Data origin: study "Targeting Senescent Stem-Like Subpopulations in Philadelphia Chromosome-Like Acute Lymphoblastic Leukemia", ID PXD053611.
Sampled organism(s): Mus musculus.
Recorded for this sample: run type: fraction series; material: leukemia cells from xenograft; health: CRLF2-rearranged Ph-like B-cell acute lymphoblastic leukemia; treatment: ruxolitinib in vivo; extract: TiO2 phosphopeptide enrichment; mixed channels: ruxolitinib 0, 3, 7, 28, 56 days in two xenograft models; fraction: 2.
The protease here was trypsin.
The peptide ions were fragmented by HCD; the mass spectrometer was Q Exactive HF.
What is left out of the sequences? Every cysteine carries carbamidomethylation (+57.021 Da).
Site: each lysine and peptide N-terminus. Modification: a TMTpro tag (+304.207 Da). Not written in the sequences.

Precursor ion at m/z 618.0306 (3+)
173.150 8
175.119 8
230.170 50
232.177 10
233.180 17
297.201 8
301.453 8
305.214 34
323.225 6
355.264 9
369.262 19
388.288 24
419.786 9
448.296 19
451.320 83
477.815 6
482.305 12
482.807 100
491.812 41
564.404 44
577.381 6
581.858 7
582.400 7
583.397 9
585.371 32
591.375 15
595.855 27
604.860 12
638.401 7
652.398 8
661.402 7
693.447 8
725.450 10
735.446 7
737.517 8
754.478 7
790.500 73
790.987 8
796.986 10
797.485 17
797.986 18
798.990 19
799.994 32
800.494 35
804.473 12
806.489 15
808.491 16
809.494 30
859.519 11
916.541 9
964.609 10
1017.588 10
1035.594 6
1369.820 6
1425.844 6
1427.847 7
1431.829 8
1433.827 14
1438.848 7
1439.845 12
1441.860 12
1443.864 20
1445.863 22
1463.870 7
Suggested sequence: KTGS(+79.97)PEIK
How sure: almost certain, 99%
Modified residues: phosphorylation on S4 | Formula: C61[13C]21H142N13[15N]6O25P | Mass error: +0.6 ppm | Protein's organism: Mus musculus | Observed mass: 1851.070 Da | Order not shown by the fragments: none
Labelled peaks: 305.214 (intact tag), 369.262 (b1^2+), 419.786 (b2^2+), 448.296 (b3^2+), 451.320 (y1), 482.807 (b4-H3PO4^2+), 564.404 (y2), 585.371 (precursor-H3PO4^3+), 595.855 (b6-H3PO4^2+), 652.398 (b7-H3PO4^2+), 693.447 (y3), 737.517 (b1), 790.500 (y4), 859.519 (y5-H3PO4), 916.541 (y6-H3PO4), 964.609 (b4-H3PO4), 1017.588 (y7-H3PO4)